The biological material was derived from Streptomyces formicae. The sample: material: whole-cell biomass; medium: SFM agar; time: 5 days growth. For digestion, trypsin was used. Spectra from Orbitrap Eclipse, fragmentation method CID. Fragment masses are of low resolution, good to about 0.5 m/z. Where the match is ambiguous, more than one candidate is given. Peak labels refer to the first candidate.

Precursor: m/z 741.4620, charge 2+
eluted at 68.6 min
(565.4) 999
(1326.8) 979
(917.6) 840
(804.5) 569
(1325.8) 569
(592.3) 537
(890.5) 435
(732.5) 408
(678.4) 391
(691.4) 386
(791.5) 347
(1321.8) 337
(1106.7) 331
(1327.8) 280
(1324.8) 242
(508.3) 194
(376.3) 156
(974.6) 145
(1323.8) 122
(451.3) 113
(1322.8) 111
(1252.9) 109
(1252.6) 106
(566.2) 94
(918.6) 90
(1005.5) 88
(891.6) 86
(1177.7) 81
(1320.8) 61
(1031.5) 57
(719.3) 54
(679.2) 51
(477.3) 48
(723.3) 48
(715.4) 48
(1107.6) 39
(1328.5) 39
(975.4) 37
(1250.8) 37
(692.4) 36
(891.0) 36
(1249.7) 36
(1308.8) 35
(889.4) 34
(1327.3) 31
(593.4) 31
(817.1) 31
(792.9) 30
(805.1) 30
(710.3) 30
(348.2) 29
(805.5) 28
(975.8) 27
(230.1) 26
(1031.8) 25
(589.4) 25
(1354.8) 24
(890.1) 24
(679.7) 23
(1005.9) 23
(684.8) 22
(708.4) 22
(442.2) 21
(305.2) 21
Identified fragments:
* 451.3 = y1
* 508.3 = y2
* 565.4 = y3
* 678.4 = y4
* 791.5 = y5
* 890.5 = y6
* 1005.5 = y7
* 1106.7 = y8
* 376.3 = b1
* 477.3 = b2
* 592.3 = b3
* 691.4 = b4
* 804.5 = b5
* 917.6 = b6
* 974.6 = b7
* 1031.5 = b8
* 348.2 = a1
* 732.5 = p-H2O++
* 566.2 = y3 13C
* 593.4 = b3 13C
* 692.4 = b4 13C
* 918.6 = b6 13C
* 1107.6 = y8 13C
Peptide call: [TMTpro]-ATDVLIGGK[TMTpro], confident, 99%
Molecular formula: C54[13C]14H118N12[15N]4O19; Error: -1.1 ppm; Intensity explained: 61%; Protein: Adenosylhomocysteinase (ahcY, A0ABY3WS63)